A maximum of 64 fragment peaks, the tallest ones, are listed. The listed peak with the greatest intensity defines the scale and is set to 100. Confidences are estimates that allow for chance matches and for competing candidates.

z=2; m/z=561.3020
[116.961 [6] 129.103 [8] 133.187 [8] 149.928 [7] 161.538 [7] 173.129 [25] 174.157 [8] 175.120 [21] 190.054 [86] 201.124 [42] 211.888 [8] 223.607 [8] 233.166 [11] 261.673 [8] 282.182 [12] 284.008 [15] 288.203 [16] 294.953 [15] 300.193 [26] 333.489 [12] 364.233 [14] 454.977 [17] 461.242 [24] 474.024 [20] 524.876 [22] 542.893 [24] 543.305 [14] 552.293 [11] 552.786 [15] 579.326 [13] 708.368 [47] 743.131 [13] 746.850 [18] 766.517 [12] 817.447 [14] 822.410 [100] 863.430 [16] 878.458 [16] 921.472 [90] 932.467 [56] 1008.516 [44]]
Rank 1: LSVNEQYIR
Chance of being right: 0.99
Mods: none
Formula: C49H80N14O16
Mass error: +1.6 ppm
Explained intensity: 51%
From protein: SRSF protein kinase 1 (SRPK1, Q96SB4)
Protein positions: 221-229
Observed mass: 1120.589 Da
Order not shown by the fragments: Q6-Y7
Assigned peaks:
mz,ion
173.129,a2
175.120,y1
201.124,b2
282.182,b3-H2O
288.203,y2
300.193,b3
461.242,y7++
552.293,precursor-H2O++
552.786,precursor-NH3++
579.326,y4
708.368,y5
822.410,y6
921.472,y7
1008.516,y8

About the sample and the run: Species of origin: Homo sapiens. Fragmented using HCD.